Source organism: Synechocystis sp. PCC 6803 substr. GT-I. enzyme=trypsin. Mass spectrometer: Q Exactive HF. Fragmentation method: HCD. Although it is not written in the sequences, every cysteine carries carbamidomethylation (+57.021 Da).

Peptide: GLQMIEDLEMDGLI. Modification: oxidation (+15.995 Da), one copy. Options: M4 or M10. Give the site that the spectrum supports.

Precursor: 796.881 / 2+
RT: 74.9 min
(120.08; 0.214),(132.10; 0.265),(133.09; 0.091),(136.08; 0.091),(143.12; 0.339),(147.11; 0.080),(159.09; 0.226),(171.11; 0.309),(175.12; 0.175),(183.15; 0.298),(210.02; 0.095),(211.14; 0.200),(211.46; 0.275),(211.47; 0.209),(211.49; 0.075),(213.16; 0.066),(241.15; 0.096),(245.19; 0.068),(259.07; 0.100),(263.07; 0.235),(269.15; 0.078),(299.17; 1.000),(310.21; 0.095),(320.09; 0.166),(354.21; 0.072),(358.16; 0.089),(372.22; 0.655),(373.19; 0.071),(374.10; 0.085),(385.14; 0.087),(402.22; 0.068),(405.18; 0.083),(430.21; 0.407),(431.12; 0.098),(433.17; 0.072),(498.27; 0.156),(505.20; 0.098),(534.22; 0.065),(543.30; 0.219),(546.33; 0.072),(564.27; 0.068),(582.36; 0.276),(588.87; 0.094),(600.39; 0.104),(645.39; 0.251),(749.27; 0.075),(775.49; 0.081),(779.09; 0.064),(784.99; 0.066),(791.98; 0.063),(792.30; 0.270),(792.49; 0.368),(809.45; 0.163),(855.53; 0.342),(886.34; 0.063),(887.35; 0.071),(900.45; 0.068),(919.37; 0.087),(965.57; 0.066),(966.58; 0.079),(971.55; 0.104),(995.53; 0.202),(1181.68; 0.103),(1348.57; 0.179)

It is M10, and not M4, that fits b4 at 430.21, b5 at 543.30 and y5 at 564.27. So it is M10: GLQMIEDLEM[Oxidation]DGLI.

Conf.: almost certain, 99%
Fragment matches: y1 (132.10) | y2 (245.19) | y5 (564.27) | b2 (171.11) | b3 (299.17) | b4 (430.21) | b5 (543.30) | b8 (900.45) | b12 (1348.57) | a2 (143.12) | a4 (402.22) | int M[Oxidation]DG (320.09) | int IED (358.16) | int LQM (373.19) | int M[Oxidation]DGL (433.17) | int DLEM[Oxidation] (505.20)